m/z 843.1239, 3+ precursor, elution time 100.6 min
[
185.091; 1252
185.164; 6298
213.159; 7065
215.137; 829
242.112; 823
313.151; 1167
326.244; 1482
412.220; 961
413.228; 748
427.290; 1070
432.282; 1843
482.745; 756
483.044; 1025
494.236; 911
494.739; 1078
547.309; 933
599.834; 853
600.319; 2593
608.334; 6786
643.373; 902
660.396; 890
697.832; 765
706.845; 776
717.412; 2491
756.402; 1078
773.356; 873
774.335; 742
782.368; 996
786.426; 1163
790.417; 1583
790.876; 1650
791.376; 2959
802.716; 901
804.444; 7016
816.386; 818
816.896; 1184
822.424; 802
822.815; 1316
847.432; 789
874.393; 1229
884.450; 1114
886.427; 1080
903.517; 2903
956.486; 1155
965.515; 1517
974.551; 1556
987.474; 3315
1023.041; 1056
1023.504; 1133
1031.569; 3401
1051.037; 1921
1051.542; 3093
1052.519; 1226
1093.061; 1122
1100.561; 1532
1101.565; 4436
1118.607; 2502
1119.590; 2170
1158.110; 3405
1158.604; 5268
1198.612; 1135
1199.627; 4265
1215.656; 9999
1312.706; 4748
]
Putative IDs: {"VIITGDQTQKDLPSGAVSGLDTALK": "99%"}
Monoisotopic mass: 2526.3541 Da
Precursor mass error: -1.7 ppm
Protein: PhoH-like protein (WMQ36_30230, A0ABV1DFV9)
Location: 257-281
Fragment assignments: y4 432.282 | y5 547.309 | y6 660.396 | y7 717.412 | y8 804.444 | y9 903.517 | y10 974.551 | y11 1031.569 | y12 1118.607 | y13 1215.656 | y13^2 608.334 | y16^2 786.426 | y21^2 1051.037 | y22^2 1101.565 | y23^2 1158.110 | b2 213.159 | b3 326.244 | b4 427.290 | b11 1199.627 | b11^2 600.319 | b12 1312.706 | y6-NH3 643.373 | y22-NH3^2 1093.061 | a2 185.164 | internal PS 185.091 | internal IT 215.137 | internal PSG 242.112 | internal PSGA 313.151 | internal PSGAV 412.220 | y21^2 M+1 1051.542 | y23^2 M+1 1158.604

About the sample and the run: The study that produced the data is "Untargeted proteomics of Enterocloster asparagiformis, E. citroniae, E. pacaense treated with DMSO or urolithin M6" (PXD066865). The sample: material: cell lysate; treatment: vehicle (DMSO); time: 4 h. The enzyme used for digestion was trypsin. Acquisition instrument: Orbitrap Fusion.